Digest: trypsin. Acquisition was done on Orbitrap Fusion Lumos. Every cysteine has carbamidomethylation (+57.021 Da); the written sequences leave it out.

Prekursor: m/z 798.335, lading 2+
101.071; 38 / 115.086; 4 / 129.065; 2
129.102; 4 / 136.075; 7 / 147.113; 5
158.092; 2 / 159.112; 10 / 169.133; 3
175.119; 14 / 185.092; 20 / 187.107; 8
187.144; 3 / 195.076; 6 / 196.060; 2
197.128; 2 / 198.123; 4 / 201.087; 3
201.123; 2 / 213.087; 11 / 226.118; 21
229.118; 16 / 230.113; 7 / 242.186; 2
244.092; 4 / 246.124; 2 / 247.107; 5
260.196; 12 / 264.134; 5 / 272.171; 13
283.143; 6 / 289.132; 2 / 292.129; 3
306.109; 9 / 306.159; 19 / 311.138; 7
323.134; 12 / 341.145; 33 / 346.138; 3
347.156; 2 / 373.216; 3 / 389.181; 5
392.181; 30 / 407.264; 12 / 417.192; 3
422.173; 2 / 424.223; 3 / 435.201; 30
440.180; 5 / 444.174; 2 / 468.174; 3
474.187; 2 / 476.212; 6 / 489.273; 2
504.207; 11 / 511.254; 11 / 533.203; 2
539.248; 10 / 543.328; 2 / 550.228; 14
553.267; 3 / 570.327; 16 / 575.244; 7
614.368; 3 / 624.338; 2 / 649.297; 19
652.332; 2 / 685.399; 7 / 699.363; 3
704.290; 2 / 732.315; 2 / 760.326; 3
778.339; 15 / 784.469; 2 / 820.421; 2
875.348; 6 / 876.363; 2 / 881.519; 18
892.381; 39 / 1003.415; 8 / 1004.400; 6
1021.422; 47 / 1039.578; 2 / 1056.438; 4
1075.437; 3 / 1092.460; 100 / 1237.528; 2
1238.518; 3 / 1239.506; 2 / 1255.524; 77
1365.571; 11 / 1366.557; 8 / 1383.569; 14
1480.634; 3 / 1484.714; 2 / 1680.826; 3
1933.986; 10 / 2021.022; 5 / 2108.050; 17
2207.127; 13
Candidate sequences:
1. DPQYAENEVDEMR	99%
Mods: none
Formula: C65H98N18O27S
Intensity explained: 66%
Cleavages seen: 12 of 12
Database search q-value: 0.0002
Neutral mass: 1594.655 Da
Annotated peaks: imm. Q = 101.07, imm. Y = 136.08, y1-NH3 = 158.09, y1 = 175.12, a2 = 185.09, b2-H2O = 195.08, PQ-CO internal = 198.12, AE internal = 201.09, EV-CO internal = 201.12, b2 = 213.09, PQ internal = 226.12, EV internal = 229.12, EN internal = 244.09, QY-CO internal = 264.13, y2-NH3 = 289.13, QY internal = 292.13, y2 = 306.16, b3-H2O = 323.13, b3 = 341.15, PQY internal = 389.18, y3-H2O = 417.19, y3 = 435.20, AENE internal = 444.17, a4 = 476.21, b4 = 504.21, y4-NH3 = 533.20, y4 = 550.23, b5 = 575.24, y5 = 649.30, b6 = 704.29, y6-H2O = 760.33, y6 = 778.34, y7-NH3 = 875.35, y7 = 892.38, y8-H2O = 1003.42, y8-NH3 = 1004.40, y8 = 1021.42, y9-NH3 = 1075.44, y9 = 1092.46, y10 = 1255.52, y11-H2O = 1365.57, y11-NH3 = 1366.56, y12 = 1480.63